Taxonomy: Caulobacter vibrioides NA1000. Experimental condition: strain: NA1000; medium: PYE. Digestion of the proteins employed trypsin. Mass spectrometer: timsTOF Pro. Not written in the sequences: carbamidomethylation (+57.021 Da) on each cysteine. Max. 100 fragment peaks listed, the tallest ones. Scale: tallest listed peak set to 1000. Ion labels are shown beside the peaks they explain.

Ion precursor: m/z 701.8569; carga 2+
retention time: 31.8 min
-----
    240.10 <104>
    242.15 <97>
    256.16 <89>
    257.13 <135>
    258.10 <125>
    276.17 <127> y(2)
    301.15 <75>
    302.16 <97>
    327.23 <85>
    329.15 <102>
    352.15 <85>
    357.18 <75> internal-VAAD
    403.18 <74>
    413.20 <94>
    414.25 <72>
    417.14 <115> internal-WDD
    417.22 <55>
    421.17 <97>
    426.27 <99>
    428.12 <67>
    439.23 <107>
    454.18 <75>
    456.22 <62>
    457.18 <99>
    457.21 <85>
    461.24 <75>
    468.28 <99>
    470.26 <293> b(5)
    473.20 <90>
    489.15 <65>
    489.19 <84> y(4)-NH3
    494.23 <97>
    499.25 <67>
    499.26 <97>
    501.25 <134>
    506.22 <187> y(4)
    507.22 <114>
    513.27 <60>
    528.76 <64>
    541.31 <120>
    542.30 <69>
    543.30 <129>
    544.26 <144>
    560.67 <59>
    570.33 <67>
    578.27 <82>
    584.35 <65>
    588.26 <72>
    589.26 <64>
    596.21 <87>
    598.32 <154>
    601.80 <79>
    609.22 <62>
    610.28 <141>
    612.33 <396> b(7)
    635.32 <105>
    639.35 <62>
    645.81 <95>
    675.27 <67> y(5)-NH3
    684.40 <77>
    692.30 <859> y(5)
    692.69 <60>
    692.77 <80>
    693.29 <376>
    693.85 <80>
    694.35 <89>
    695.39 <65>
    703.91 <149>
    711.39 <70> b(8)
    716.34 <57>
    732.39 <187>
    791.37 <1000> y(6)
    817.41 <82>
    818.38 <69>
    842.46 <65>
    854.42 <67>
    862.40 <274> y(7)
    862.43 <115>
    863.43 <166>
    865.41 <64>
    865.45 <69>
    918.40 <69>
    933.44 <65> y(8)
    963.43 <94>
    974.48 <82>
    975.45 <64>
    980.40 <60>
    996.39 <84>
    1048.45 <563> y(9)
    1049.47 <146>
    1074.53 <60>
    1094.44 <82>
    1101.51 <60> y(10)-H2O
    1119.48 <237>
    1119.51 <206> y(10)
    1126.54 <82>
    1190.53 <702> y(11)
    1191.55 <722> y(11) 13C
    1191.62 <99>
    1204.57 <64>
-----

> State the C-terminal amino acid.
Arginine [R].

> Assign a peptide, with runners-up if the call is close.
1. IVAADAAVWDDTR (confidence 0.90)

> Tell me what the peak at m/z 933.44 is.
mz=933.44; ion=y(8); description=the last 8 residues (AAVWDDTR), charge 1+

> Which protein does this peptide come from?
16S rRNA m5C methyltransferase RsmB (rsmB, A0A0H3C582), residues 287 to 299.